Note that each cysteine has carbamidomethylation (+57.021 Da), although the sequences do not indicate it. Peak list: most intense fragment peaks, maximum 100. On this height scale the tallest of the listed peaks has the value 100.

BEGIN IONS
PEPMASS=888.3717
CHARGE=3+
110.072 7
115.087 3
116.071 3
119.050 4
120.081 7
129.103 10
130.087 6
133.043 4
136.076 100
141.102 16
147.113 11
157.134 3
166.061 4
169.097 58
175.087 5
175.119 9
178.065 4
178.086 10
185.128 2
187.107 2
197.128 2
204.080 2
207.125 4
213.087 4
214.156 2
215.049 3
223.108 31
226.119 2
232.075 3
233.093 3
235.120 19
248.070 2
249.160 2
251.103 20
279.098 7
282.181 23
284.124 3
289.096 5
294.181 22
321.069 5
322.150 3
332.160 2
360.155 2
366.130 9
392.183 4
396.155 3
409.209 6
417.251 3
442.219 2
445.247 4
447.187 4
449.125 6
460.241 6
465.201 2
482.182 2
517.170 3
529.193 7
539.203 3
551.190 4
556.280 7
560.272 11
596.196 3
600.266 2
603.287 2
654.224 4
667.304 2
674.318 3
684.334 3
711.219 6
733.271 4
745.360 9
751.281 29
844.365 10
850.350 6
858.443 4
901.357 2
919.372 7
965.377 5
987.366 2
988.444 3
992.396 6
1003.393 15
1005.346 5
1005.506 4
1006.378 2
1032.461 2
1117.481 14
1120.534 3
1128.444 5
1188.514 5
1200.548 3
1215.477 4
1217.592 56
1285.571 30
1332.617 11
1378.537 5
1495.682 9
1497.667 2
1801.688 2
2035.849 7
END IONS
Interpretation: YSYDVPHSCGPDPAICCQFDFK
Confidence in the match: very high, 99%
Elemental formula: C117H163N29O37S3; Calculated mass: 2662.0927 Da; Precursor error: +0.2 ppm; Explained intensity: 47%; Bond coverage: 12 of 21; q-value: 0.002; Measured neutral mass: 2662.093 Da
Explained peaks:
y(1) +K	147.113
y(2) +F	294.181
y(3) +D	409.209
y(4) +F	556.280
y(5) +Q	684.334
y(6) +C	844.365
y(8) +IC	1117.481
y(9) +A	1188.514
y(10) +P	1285.571
y(17)	2035.849
b(2) +YS	251.103
b(4) +YD	529.193
b(12)	1378.537
y(1)-H2O	129.103
y(1)-NH3	130.087
y(3)-NH3	392.183
y(5)-NH3	667.304
y(7)-NH3	987.366
b(2)-H2O	233.093
b(3)-H2O	396.155
a(2)	223.108
internal PAI	282.181
internal DPA	284.124
internal PHS	322.150
internal SYD	366.130
internal CCQ	449.125
internal SYDV	465.201
internal PHSC	482.182
internal PHSCG	539.203
internal CQFD	551.190
internal CCQF	596.196
imm. H	110.072
imm. F	120.081
imm. C(cam)	133.043
imm. Y	136.076

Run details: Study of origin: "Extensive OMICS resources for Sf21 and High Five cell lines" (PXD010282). Species listed for the study: Spodoptera frugiperda and Trichoplusia ni. The sample was digested using trypsin. The peak lists were processed by MaxQuant, which moves fragments of known charge to their 1+ m/z.